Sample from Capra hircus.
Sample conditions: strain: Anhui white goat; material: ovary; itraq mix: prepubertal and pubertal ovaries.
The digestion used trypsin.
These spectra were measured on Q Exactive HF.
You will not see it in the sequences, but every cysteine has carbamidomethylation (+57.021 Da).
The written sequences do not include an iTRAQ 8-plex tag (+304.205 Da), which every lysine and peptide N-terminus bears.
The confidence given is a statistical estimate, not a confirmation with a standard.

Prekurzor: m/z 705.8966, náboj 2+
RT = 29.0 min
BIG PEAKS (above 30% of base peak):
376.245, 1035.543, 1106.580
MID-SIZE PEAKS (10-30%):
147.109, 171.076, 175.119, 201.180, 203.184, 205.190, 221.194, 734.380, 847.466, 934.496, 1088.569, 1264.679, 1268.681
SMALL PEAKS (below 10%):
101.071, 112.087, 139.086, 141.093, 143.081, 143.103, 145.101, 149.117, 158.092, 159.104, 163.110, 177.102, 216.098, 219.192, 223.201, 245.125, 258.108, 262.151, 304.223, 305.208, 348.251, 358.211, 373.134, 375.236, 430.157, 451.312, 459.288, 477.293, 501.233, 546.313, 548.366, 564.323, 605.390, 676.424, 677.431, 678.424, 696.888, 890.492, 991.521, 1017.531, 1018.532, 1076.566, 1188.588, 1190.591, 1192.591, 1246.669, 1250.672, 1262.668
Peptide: ATSLGSSQLSR (very strong, 99%)
Mods: only the fixed ones
Formula: C51[13C]7H103N18[15N]O21
Order not shown by the fragments: G5-Q8
Fragment matches: 1035.543 y10 | 376.245 b1 | 175.119 y1 | 734.380 y7 | 934.496 y9 | 847.466 y8 | 564.323 b3 | 245.125 y2-NH3 | 348.251 a1 | 112.087 R-NH3 immonium | 546.313 b3-H2O | 459.288 b2-H2O | 696.888 precursor-H2O++ | 262.151 y2 | 1018.532 y10-H2O M+1 | 158.092 y1-NH3 | 375.236 y3 | 358.211 y3-NH3 | 890.492 b7-H2O | 477.293 b2 | 1017.531 y10-H2O | 101.071 Q immonium